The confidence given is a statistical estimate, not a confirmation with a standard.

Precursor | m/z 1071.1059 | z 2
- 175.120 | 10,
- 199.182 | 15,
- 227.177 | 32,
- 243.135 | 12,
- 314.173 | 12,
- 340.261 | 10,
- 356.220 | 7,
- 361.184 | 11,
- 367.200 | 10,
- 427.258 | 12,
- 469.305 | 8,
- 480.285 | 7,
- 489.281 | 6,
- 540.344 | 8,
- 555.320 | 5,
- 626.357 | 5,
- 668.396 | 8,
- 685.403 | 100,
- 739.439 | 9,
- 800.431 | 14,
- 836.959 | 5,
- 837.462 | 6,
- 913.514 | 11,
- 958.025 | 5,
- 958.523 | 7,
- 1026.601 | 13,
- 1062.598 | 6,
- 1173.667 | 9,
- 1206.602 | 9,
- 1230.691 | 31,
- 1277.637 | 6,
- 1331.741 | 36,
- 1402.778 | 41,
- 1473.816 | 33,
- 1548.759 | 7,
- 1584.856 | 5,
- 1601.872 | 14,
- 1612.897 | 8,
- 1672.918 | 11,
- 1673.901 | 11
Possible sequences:
- LLLEAQAATGFLLDPVKGER (prob. 0.99)
Modifications: none
Theoretical neutral mass: 2140.1892 Da
Bond coverage: 16 of 19
Source protein: Plectin (PLEC, Q15149)
Protein positions: 3859-3878
Residues whose order the peaks leave open: P15-V16, G18-E19
Peak annotations: y1 at 175.120 | a2 at 199.182 | b2 at 227.177 | int(LE) at 243.135 | int(LEA) at 314.173 | b3 at 340.261 | int(LLE) at 356.220 | y3 at 361.184 | int(LLEA) at 427.258 | b4 at 469.305 | y4 at 489.281 | b5 at 540.344 | b6 at 668.396 | y6 at 685.403 | b7 at 739.439 | y7 at 800.431 | y16++ at 836.959 | y16++ M+1 at 837.462 | y8 at 913.514 | y18++ at 958.025 | y18++ M+1 at 958.523 | y9 at 1026.601 | p-NH3++ at 1062.598 | y10 at 1173.667 | y11 at 1230.691 | y12 at 1331.741 | y13 at 1402.778 | y14 at 1473.816 | y15-NH3 at 1584.856 | y15 at 1601.872 | y16 at 1672.918

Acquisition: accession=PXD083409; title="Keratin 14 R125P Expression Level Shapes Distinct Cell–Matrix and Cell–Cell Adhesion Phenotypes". Organism(s): Homo sapiens. Experimental condition: material: integrin adhesion complexes from keratinocytes; time: 72 h culture; extract: DTBP-crosslinked integrin adhesion complex isolation, in-gel trypsin digestion. Digestion protease: trypsin. Data were collected on Q Exactive HF.